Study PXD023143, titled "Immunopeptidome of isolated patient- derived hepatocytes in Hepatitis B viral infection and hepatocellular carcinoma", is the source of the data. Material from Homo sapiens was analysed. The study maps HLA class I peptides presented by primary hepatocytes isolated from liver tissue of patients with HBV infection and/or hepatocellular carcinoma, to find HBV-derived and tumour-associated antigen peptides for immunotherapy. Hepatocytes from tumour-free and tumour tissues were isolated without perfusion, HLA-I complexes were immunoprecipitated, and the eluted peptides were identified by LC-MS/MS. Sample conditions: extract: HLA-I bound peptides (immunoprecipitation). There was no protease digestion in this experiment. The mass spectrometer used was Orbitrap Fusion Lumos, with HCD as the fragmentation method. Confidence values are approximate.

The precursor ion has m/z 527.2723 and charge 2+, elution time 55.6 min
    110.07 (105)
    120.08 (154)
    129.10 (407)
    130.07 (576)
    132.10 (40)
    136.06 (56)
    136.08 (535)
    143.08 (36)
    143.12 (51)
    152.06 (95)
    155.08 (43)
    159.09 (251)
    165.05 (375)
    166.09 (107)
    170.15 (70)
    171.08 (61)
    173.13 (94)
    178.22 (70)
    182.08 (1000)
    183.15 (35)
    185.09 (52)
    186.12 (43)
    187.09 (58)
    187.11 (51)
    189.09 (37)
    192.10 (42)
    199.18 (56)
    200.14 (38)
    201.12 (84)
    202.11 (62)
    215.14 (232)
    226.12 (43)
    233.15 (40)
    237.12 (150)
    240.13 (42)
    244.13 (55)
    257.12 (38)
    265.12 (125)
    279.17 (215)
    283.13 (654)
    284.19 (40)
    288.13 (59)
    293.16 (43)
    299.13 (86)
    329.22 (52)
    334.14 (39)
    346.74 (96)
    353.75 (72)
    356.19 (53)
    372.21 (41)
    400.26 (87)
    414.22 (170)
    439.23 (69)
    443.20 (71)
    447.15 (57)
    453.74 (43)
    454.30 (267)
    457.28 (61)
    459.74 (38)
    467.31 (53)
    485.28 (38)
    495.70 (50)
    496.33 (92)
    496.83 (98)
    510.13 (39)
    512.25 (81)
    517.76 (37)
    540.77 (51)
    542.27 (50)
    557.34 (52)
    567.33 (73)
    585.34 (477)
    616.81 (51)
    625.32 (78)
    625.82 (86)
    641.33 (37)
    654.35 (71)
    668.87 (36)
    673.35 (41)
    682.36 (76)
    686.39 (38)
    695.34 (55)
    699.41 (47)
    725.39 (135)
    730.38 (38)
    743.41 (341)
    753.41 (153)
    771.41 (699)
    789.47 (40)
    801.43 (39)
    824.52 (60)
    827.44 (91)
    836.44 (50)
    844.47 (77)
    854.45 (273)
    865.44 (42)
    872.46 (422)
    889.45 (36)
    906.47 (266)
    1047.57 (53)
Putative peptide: KTVAGGAWTY, 99%
Mods: none
Formula: C49H72N12O14
Monoisotopic mass: 1052.5291 Da
Mass error: +0.9 ppm
Intensity explained: 41%
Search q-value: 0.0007
Protein: Large ribosomal subunit protein eL43 (RPL37A, P61513)
Organism: Homo sapiens
Precursor neutral mass: 1052.530 Da
Residues whose order the peaks leave open: K1-V3, G6-A7
Peaks accounted for:
182.08: y1
283.13: y2
329.22: b3
400.26: b4
457.28: b5
585.34: b7
771.41: b8
872.46: b9
265.12: y2-H2O
567.33: b7-H2O
753.41: b8-H2O
854.45: b9-H2O
557.34: a7
844.47: a9
257.12: int. AGGA
136.08: immonium Y
159.09: immonium W